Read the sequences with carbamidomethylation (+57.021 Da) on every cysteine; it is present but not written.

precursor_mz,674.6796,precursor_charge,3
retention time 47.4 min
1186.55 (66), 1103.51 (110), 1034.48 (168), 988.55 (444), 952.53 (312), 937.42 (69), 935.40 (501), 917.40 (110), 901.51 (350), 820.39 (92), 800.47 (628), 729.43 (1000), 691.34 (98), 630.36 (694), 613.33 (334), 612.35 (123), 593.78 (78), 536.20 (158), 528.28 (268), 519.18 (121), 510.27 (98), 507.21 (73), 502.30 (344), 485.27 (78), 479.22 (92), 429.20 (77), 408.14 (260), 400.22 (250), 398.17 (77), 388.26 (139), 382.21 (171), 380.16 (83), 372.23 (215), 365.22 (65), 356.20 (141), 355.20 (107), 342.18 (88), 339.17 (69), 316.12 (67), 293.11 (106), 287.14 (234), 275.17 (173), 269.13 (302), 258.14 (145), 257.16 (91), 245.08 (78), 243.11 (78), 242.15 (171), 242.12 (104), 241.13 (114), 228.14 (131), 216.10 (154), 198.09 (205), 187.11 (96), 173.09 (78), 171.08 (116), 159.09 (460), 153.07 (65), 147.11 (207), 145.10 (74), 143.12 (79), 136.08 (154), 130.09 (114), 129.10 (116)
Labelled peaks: y_1-H2O 129.10; y_1-NH3 130.09; immonium Y 136.08; int TA-CO 145.10; y_1 147.11; int TA 173.09; int VS 187.11; b_3-H2O 198.09; b_3 216.10; int VQ 228.14; int LQ 242.15; int QN 243.11; int ED 245.08; y_2-H2O 257.16; y_2-NH3 258.14; b_4-H2O 269.13; y_2 275.17; b_4 287.14; int YE 293.11; int VQN 342.18; int QNL 356.20; y_6^2+ 365.22; a_5 372.23; b_5-H2O 382.21; y_3 388.26; b_5 400.22; int YED 408.14; y_4-NH3 485.27; y_4 502.30; int YEDV 507.21; b_6-H2O 510.27; b_6 528.28; int QYED 536.20; y_5-NH3 613.33; y_5 630.36; b_7 691.34; y_6 729.43; y_7 800.47; b_8 820.39; y_8 901.51; b_9-H2O 917.40; y_9 988.55; b_10 1034.48; b_11-H2O 1103.51
Putative peptide: AGSALQYEDVSTAVQNLQK
Confidence in the match: very strong
Modifications: none
Theoretical neutral mass: 2021.0065 Da
Explained intensity: 77%
Backbone bonds with an ion: 15 of 18
Protein: Vacuolar protein sorting-associated protein VTA1 homolog (VTA1, Q9NP79)
Order not shown by the fragments: A1-S3, D9-V10

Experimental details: Origin (species): Homo sapiens. How were the ions fragmented? By HCD.